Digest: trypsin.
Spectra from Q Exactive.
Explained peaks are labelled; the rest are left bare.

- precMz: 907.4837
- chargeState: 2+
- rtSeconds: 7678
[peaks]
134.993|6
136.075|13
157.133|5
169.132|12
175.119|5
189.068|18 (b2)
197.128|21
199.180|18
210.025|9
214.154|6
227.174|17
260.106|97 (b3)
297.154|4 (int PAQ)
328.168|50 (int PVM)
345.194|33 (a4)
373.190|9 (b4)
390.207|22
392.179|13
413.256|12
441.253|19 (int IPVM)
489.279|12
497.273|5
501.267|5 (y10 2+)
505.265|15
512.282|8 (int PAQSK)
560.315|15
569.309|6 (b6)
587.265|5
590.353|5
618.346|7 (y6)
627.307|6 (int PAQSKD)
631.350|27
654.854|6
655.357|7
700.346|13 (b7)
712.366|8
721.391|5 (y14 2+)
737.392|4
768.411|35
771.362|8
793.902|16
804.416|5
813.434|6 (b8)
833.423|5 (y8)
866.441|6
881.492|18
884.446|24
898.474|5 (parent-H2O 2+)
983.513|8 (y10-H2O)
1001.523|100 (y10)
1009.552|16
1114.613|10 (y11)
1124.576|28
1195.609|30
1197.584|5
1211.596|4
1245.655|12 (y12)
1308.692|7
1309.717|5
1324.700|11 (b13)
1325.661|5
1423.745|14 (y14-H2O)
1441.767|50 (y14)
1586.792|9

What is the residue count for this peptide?
Residue count: 18.

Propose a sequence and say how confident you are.
MGAIPVMIPAQSKDGSIV
Conf.: secure, 98%
Another precursor seems to contribute: LLYDLADQLHAAVGASR, 2+, precursor 906.98. Ions: y1 175.119, b2 227.174, y4 390.207, y5 489.279, b4 505.265, y6 560.315, y7 631.350, y8 768.411, b7 804.416, y9 881.492, y10 1009.552, y11 1124.576, y12 1195.609, y13 1308.692, y15 1586.792